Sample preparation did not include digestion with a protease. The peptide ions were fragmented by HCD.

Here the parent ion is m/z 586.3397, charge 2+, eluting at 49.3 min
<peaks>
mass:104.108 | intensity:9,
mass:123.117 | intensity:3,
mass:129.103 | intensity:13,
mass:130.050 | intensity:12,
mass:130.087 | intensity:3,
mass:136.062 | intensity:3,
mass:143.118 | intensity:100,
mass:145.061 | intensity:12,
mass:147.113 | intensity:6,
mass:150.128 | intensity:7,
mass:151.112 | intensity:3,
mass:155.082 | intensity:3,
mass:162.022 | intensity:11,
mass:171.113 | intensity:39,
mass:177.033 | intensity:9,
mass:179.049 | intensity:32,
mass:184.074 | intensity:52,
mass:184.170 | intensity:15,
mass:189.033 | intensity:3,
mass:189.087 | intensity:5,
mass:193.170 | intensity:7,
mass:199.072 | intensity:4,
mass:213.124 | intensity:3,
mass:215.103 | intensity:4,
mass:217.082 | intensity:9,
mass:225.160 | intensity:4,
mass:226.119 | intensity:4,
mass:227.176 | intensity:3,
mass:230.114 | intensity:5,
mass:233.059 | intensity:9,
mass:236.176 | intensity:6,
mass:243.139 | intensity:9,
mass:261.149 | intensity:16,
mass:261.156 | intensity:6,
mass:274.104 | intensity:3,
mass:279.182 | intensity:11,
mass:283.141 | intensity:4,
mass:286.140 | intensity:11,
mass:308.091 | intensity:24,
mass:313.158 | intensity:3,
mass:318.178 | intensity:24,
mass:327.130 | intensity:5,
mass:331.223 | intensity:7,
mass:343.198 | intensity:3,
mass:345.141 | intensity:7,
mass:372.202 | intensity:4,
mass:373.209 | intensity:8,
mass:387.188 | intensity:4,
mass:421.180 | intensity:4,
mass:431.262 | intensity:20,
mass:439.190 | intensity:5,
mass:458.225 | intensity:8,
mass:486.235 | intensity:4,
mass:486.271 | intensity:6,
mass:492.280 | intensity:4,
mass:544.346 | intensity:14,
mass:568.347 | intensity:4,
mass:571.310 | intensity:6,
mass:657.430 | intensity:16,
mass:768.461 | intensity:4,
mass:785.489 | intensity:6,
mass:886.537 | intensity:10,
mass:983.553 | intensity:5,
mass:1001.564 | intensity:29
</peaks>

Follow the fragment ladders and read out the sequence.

With m/z 586.3397 and charge 2+, the precursor has a neutral mass of 1170.665 Da.

y ladder, starting at 19.018 for water plus a proton, read from the C-terminus:
y1 147.113: +128.095 = K
y2 261.156: +114.043 = N
y3 318.178: +57.022 = G
y4 431.262: +113.084 = L/I
y5 544.346: +113.084 = L/I
y6 657.430: +113.084 = L/I
y7 785.489: +128.059 = Q
y8 886.537: +101.048 = T
y9 1001.564: +115.027 = D
From the end of the y ladder to the whole peptide (MH+): 170.11 = a gap, perhaps A + V, or G + L/I

In the b series, reading runs from the N-terminus and begins at a proton (1.007):
b2 171.113: +170.106 = a gap, perhaps A + V, or G + L/I
b3 286.140: +115.027 = D
b4 387.188: +101.048 = T

So far the sequence reads (170.106 Da)DTQLLLGNK, with masses in place of the unread parts. L = Leu or Ile.

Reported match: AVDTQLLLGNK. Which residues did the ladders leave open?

170.106: AV, 170.106 by calculation
Its calculated mass is 1170.661 Da, and the precursor gives 1170.665.

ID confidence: 0.99
Annotated peaks: y1 = 147.113; y2 = 261.156; y3 = 318.178; y4 = 431.262; y5 = 544.346; y6 = 657.430; y7 = 785.489; y8 = 886.537; y9 = 1001.564; b2 = 171.113; b3 = 286.140; b4 = 387.188; y1-H2O = 129.103; y1-NH3 = 130.087; y7-NH3 = 768.461; y9-H2O = 983.553; y9-H2O²⁺ = 492.280; a2 = 143.118; internal-DT-CO = 189.087; internal-DT-H2O = 199.072; internal-VD = 215.103; internal-DT = 217.082; internal-LL = 227.176; internal-TQ = 230.114; internal-DTQ-H2O = 327.130; internal-TQL = 343.198; internal-DTQ = 345.141; internal-DTQL = 458.225